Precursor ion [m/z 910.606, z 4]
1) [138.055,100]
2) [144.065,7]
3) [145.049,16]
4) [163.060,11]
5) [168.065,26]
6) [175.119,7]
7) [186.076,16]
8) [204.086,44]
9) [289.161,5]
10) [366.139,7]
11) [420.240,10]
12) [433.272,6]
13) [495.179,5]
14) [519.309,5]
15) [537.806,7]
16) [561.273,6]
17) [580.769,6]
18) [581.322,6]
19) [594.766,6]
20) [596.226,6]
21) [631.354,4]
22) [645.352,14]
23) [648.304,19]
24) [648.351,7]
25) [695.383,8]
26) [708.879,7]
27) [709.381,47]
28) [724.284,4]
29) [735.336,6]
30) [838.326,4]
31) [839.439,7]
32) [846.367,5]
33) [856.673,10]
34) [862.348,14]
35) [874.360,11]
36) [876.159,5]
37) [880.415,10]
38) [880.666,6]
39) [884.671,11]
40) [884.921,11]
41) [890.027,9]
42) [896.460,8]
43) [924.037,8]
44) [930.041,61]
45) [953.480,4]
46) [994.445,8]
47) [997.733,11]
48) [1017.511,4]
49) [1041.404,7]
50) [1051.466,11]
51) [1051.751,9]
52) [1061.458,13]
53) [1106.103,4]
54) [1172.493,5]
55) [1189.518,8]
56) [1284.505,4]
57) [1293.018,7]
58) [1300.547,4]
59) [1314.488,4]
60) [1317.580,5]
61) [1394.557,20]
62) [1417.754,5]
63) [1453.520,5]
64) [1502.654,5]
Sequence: [TMTpro]-DVEC[Carbamidomethyl]GEGHFC[Carbamidomethyl]HDN[Glycan:HexNAc2Hex4]QTC[Carbamidomethyl]C[Carbamidomethyl]R
Chance of being right: 0.90
Not ruled out: none found
Elemental formula: C135[13C]7H220N34[15N]2O67S4
Share of listed intensity explained: 56%
Bonds covered: 11 of 17
Taxon: Homo sapiens
Neutral mass: 3638.395 Da
Matched peaks: 138.055 [oxonium HexNAc fragment], 930.041 [Y1^3+], 204.086 [oxonium HexNAc], 168.065 [oxonium HexNAc-2H2O], 1394.557 [Y1^2+], 186.076 [oxonium HexNAc-H2O], 862.348 [Y0^3+], 997.733 [Y2^3+], 874.360 [b12^2+], 1051.466 [b7], 420.240 [b1], 1051.751 [Y3^3+], 994.445 [b6], 1293.018 [Y0^2+], 648.351 [b3], 366.139 [oxonium HexHexNAc], 144.065 [oxonium HexNAc fragment], 175.119 [y1], 594.766 [b8^2+], 596.226 [y4], 1317.580 [b9-H2O], 519.309 [b2], 495.179 [y3], 724.284 [y5], 838.326 [y6]

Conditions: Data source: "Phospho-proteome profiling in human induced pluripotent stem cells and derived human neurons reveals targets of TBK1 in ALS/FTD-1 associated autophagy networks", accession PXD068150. Sample organism: Homo sapiens. The digestion used trypsin. Fragmentation = HCD.